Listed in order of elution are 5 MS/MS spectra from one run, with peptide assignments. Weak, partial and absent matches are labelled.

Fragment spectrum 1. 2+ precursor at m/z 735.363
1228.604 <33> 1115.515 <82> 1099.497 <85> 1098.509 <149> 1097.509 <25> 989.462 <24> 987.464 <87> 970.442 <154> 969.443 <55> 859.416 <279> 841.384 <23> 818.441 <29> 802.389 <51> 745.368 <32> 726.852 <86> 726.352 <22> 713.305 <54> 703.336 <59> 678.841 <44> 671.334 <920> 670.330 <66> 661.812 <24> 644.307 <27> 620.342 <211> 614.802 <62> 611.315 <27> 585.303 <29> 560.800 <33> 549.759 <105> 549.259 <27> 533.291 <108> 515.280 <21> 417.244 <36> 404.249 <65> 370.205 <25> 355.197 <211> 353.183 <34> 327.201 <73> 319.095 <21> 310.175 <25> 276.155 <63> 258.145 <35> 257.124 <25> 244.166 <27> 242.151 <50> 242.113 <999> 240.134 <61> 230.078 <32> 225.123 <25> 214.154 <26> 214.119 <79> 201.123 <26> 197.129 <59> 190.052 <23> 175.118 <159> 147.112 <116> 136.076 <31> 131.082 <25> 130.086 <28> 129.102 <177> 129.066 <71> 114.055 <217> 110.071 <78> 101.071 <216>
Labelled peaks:
m/z 147.11: y(1) +K
m/z 276.16: y(2) +E
m/z 404.25: y(3) +K
m/z 533.29: y(4) +E
m/z 745.37: y(6) +PD
m/z 802.39: y(7) +G
m/z 859.42: y(8) +G
m/z 987.46: y(9) +Q
m/z 1115.52: y(10) +Q
m/z 1228.60: y(11) +I
m/z 614.80: y(11)²⁺
m/z 678.84: y(12)²⁺ +Q
m/z 114.06: b(1) +[Acetyl]-A
m/z 242.11: b(2) +Q
m/z 355.20: b(3) +I
m/z 611.32: b(5) +QQ
m/z 129.10: y(1)-H2O
m/z 130.09: y(1)-NH3
m/z 258.15: y(2)-H2O
m/z 515.28: y(4)-H2O
m/z 970.44: y(9)-NH3
m/z 1097.51: y(10)-H2O
m/z 1098.51: y(10)-NH3
m/z 549.26: y(10)-H2O²⁺
m/z 549.76: y(10)-NH3²⁺
m/z 670.33: y(12)-NH3²⁺
m/z 214.12: a(2)
m/z 327.20: a(3)
m/z 726.35: precursor-H2O²⁺
m/z 726.85: precursor-NH3²⁺
m/z 214.15: internal-QI-CO
m/z 242.15: internal-QI
m/z 257.12: internal-QQ
m/z 370.21: internal-QIQ
m/z 101.07: immonium Q
First choice: [Acetyl]-AQIQQGGPDEKEK - 99%
Mods: acetylation on the N-terminus
Formula: C61H100N18O24
Protein's organism: Homo sapiens

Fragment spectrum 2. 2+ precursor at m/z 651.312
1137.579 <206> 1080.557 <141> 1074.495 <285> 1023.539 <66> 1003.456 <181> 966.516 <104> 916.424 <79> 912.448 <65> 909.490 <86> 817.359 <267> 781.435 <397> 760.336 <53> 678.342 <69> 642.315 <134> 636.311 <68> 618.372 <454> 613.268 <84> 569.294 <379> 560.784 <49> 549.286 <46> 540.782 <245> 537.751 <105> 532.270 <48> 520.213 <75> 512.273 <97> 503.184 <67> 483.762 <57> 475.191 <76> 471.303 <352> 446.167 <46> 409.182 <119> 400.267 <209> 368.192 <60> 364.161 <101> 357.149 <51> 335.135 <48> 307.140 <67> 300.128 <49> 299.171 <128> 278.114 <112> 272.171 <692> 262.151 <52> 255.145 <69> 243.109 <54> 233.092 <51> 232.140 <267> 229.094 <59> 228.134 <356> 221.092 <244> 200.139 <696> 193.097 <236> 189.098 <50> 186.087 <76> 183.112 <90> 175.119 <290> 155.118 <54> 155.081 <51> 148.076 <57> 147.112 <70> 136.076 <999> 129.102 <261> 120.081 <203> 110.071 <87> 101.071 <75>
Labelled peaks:
m/z 175.12: y(1) +R
m/z 272.17: y(2) +P
m/z 400.27: y(3) +K
m/z 471.30: y(4) +A
m/z 618.37: y(5) +F
m/z 781.44: y(6) +Y
m/z 909.49: y(7) +Q
m/z 966.52: y(8) +G
m/z 483.76: y(8)²⁺
m/z 1023.54: y(9) +G
m/z 512.27: y(9)²⁺
m/z 1080.56: y(10) +G
m/z 540.78: y(10)²⁺
m/z 1137.58: y(11) +G
m/z 569.29: y(11)²⁺
m/z 221.09: b(2) +YG
m/z 278.11: b(3) +G
m/z 335.14: b(4) +G
m/z 520.21: b(6) +GQ
m/z 255.15: y(2)-NH3
m/z 532.27: y(10)-NH3²⁺
m/z 560.78: y(11)-NH3²⁺
m/z 503.18: b(6)-NH3
m/z 193.10: a(2)
m/z 307.14: a(4)
m/z 642.32: precursor-NH3²⁺
m/z 186.09: internal-GQ
m/z 200.14: internal-AK
m/z 229.09: internal-GGGG
m/z 243.11: internal-GGQ
m/z 300.13: internal-GGGQ
m/z 101.07: immonium Q
m/z 120.08: immonium F
m/z 136.08: immonium Y
First choice: YGGGGQYFAKPR with an M+1 precursor - 90%
Mods: none
Formula: C60H85N17O16
Protein's organism: Homo sapiens

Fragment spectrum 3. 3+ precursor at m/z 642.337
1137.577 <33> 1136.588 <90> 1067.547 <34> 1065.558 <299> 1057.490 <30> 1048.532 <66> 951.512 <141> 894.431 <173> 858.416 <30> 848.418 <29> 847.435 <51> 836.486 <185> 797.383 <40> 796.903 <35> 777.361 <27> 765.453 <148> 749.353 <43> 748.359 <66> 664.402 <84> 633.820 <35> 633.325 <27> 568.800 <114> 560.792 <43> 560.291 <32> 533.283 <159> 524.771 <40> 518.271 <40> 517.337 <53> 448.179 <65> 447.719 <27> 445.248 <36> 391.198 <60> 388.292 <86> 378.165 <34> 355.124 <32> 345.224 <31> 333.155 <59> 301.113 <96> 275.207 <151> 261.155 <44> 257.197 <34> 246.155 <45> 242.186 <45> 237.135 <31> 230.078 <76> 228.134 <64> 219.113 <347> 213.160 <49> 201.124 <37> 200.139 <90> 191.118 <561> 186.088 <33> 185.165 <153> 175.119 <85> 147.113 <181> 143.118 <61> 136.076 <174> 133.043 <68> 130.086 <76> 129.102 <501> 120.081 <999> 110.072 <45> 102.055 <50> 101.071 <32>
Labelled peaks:
m/z 147.11: y(1) +K
m/z 275.21: y(2) +K
m/z 388.29: y(3) +I
m/z 517.34: y(4) +E
m/z 664.40: y(5) +F
m/z 765.45: y(6) +T
m/z 836.49: y(7) +A
m/z 951.51: y(8) +D
m/z 1065.56: y(9) +N
m/z 533.28: y(9)²⁺
m/z 1136.59: y(10) +A
m/z 568.80: y(10)²⁺
m/z 213.16: b(2) +LV
m/z 129.10: y(1)-H2O
m/z 130.09: y(1)-NH3
m/z 257.20: y(2)-H2O
m/z 1048.53: y(9)-NH3
m/z 524.77: y(9)-NH3²⁺
m/z 560.29: y(10)-NH3²⁺
m/z 633.33: y(11)-H2O²⁺
m/z 633.82: y(11)-NH3²⁺
m/z 848.42: y(15)-NH3²⁺
m/z 185.17: a(2)
m/z 186.09: internal-AN
m/z 191.12: internal-FA-CO
m/z 219.11: internal-FA
m/z 230.08: internal-ND
m/z 242.19: internal-IK
m/z 301.11: internal-AND
m/z 333.16: internal-FAN
m/z 378.17: internal-TFE
m/z 448.18: internal-N[Deamidated]FAN
m/z 102.06: immonium E
m/z 120.08: immonium F
m/z 560.79: y(10)-NH3²⁺ M+1
First choice: LVASRN[Deamidated]FANDATFEIKK - 70%; else LVASRNFANDATFEIKK with an M+1 precursor - 15%
Protein's organism: Homo sapiens

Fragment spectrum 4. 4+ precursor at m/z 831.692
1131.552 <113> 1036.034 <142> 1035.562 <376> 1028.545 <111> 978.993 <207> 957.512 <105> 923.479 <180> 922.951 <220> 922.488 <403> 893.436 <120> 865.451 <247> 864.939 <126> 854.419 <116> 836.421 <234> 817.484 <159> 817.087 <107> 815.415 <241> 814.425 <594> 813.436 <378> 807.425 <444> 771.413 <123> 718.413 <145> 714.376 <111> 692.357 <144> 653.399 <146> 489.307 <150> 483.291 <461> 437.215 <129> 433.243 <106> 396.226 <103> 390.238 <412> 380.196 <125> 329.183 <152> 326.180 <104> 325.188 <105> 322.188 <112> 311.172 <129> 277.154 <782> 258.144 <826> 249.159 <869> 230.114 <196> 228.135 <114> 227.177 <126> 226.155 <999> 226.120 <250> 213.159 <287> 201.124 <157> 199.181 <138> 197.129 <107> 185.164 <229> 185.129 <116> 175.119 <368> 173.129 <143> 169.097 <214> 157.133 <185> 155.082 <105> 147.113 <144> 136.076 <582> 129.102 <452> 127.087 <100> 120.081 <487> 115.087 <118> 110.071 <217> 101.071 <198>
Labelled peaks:
m/z 258.14: y(3) +PAA
m/z 483.29: y(5) +PK
m/z 653.40: y(7) +GL
m/z 433.24: y(9)²⁺ +PD
m/z 807.43: y(16)²⁺
m/z 864.94: y(17)²⁺ +D
m/z 978.99: y(19)²⁺ +LD
m/z 817.09: y(24)³⁺
m/z 277.15: b(2) +YI
m/z 390.24: b(3) +I
m/z 489.31: b(4) +V
m/z 718.41: b(6) +TQ
m/z 817.48: b(7) +V
m/z 249.16: a(2)
m/z 311.17: internal-VGPG
m/z 322.19: internal-AHL
m/z 329.18: internal-VTQ
m/z 396.23: internal-GPQI
m/z 692.36: internal-PC[Carbamidomethyl]AHLL
m/z 101.07: immonium Q
m/z 110.07: immonium H
m/z 136.08: immonium Y
First choice: YIIVTQVGPGPQILDDPC[Carbamidomethyl]AHLLGPDGLPKPAA with an M+1 precursor - 75%; else YIIVTQVGPGPQ[Deamidated]ILDDPC[Carbamidomethyl]AHLLGPDGLPKPAA - 15%
Protein's organism: Homo sapiens

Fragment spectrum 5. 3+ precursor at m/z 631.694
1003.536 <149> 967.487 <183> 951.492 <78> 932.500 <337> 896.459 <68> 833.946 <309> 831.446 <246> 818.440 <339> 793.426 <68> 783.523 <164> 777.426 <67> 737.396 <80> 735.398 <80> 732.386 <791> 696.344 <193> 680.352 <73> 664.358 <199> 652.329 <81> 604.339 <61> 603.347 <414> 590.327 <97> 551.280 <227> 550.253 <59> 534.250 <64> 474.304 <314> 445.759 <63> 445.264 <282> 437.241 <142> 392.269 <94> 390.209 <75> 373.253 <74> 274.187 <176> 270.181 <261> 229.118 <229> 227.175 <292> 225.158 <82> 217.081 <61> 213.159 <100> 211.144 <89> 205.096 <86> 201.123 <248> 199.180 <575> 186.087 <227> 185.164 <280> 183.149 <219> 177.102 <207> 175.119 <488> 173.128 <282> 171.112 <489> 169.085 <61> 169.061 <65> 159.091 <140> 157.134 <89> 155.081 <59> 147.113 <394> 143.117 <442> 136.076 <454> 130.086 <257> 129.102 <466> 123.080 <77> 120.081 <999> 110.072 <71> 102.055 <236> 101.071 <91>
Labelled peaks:
m/z 175.12: y(1) +R
m/z 274.19: y(2) +V
m/z 373.25: y(3) +V
m/z 474.30: y(4) +T
m/z 603.35: y(5) +E
m/z 732.39: y(6) +E
m/z 831.45: y(7) +V
m/z 932.50: y(8) +T
m/z 1003.54: y(9) +A
m/z 680.35: y(12)²⁺ +ENL
m/z 833.95: y(15)²⁺ +PPL
m/z 227.18: b(2) +LL
m/z 199.18: a(2)
m/z 437.24: internal-PPLE
m/z 551.28: internal-PPLEN
m/z 102.06: immonium E
First choice: LLPPLENLATVEETVVR - 99%
Mods: none
Formula: C85H145N21O27
Protein's organism: Homo sapiens

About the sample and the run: The sample was prepared from Homo sapiens. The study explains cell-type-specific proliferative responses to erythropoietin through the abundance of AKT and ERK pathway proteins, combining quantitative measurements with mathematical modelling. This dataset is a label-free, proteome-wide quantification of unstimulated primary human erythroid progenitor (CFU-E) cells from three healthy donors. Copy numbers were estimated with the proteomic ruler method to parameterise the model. Experimental condition: strain: primary erythroid progenitor (CFU-E) cells; material: whole cell lysate; clinical group: healthy donor; treatment: unstimulated, growth factor deprived; method: label-free LC-MS/MS, Q Exactive. Fragmentation | HCD.